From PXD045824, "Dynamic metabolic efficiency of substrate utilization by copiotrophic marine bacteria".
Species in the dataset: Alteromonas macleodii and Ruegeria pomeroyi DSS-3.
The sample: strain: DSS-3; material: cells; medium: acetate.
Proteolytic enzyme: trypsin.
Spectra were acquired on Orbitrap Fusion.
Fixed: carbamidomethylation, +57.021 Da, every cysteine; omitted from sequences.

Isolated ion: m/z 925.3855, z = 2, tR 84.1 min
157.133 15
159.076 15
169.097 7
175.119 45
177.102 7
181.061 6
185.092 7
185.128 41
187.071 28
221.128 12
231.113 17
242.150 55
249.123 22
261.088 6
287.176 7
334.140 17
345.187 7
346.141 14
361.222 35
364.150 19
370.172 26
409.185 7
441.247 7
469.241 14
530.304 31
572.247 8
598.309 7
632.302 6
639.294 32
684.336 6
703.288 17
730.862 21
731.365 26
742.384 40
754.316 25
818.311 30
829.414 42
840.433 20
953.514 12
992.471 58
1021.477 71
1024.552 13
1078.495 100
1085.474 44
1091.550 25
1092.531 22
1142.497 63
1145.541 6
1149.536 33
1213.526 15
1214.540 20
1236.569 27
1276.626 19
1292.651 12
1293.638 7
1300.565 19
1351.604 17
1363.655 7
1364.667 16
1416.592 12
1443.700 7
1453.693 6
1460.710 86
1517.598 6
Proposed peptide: GEFTDSAGPGIDMYSM[+15.9949]R
Confidence: 98%
Next best: none in contention
Modified residues: oxidation on M16 | Formula: C77H116N20O29S2 | Monoisotopic mass: 1848.7659 Da | Precursor mass error: -5.1 ppm | Matched intensity: 43% | Protein: methylmalonate-semialdehyde dehydrogenase (CoA acylating) (mmsA, Q5LRC6) | Species: Ruegeria pomeroyi
Labelled peaks:
m/z 175.119: y1
m/z 409.185: y3
m/z 572.247: y4
m/z 703.288: y5
m/z 818.311: y6
m/z 1085.474: y9
m/z 1142.497: y10
m/z 1213.526: y11
m/z 1300.565: y12
m/z 187.071: b2
m/z 334.140: b3
m/z 345.187: y3-CH4SO
m/z 639.294: y5-CH4SO
m/z 754.316: y6-CH4SO
m/z 1021.477: y9-CH4SO
m/z 1078.495: y10-CH4SO
m/z 1149.536: y11-CH4SO
m/z 1236.569: y12-CH4SO
m/z 159.076: a2
m/z 346.141: int. FTD-H2O
m/z 364.150: int. FTD
Probably co-isolated: IAGFPSGQVYSPDQVQR, 2+, precursor 924.97. Ions: b2 185.128, b3 242.150, y4 530.304, y6 742.384, y7 829.414, y8 992.471, y9 1091.550, y11 1276.626, y12 1363.655, y13 1460.710